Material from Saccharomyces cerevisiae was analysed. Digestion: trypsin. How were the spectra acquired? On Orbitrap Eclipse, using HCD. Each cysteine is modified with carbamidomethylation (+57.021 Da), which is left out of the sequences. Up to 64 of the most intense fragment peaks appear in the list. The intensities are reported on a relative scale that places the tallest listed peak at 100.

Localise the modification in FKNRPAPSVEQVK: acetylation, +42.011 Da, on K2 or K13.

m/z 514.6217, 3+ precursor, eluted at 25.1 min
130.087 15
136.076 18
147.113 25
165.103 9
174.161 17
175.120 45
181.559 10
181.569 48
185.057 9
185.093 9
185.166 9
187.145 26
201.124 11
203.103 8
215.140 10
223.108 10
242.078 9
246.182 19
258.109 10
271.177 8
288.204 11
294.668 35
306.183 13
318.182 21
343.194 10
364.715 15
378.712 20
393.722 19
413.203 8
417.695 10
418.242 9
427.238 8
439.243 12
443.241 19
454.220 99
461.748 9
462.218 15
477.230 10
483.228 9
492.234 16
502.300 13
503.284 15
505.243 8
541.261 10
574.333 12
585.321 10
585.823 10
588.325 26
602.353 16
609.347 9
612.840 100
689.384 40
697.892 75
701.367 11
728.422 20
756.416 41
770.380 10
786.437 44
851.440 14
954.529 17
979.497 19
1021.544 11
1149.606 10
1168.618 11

Fits K2, not K13: y11++ at 612.840, b6 at 756.416 and y7 at 786.437. Assigned site K2: FK(ac)NRPAPSVEQVK.

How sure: 0.98
Assigned peaks: y1-NH3 130.087 | y1 147.113 | internal-PS 185.093 | y2 246.182 | internal-EQ 258.109 | b4++ 294.668 | b2 318.182 | b5++ 343.194 | b6++ 378.712 | y7++ 393.722 | internal-PSVE 413.203 | b7++ 427.238 | internal-NRPA 439.243 | b8-H2O++ 461.748 | y4 503.284 | internal-PSVEQ 541.261 | y5-NH3 585.321 | b4 588.325 | y5 602.353 | y11++ 612.840 | y6 689.384 | y12++ 697.892 | a6 728.422 | b6 756.416 | y7 786.437 | y9 954.529 | b10 1168.618